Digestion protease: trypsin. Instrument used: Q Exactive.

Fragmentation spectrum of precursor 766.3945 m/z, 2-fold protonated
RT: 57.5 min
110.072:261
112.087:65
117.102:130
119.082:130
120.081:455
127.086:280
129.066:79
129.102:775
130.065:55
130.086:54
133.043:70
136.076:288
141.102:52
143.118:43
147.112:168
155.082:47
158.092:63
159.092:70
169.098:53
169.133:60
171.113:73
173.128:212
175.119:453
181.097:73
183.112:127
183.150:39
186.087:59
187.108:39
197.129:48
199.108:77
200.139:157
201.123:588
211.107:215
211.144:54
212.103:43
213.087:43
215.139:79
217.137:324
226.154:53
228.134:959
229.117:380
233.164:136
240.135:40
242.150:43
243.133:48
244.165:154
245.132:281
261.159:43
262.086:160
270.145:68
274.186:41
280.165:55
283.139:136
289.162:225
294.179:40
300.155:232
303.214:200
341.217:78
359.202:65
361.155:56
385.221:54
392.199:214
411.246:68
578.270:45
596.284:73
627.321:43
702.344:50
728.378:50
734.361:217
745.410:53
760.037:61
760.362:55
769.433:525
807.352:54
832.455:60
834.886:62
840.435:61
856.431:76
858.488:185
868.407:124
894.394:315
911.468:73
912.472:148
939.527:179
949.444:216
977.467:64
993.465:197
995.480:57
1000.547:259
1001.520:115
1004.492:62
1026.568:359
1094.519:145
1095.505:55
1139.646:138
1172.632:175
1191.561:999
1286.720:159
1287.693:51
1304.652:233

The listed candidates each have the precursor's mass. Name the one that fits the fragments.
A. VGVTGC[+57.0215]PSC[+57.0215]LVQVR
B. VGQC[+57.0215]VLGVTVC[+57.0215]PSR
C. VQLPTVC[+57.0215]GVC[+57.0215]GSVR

Candidate C.

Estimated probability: 90%
Explained peaks:
ion	m/z
y1	175.119
y2	274.186
y5	578.270
y7	734.361
y8	894.394
y9	993.465
y10	1094.519
y11	1191.561
y11^2	596.284
y12	1304.652
b2	228.134
b3	341.217
y1-NH3	158.092
b2-NH3	211.107
a2	200.139
int. TVC[+57.0215]	361.155
imm. R-NH3	112.087
imm. C(cam)	133.043
Probable co-eluting peptide: MIFISGIPNAKPSR, charge 2, m/z 765.92; its peaks: b2 245.132, y3 359.202, b3 392.199, y7 769.433, y10 1026.568, y12 1286.720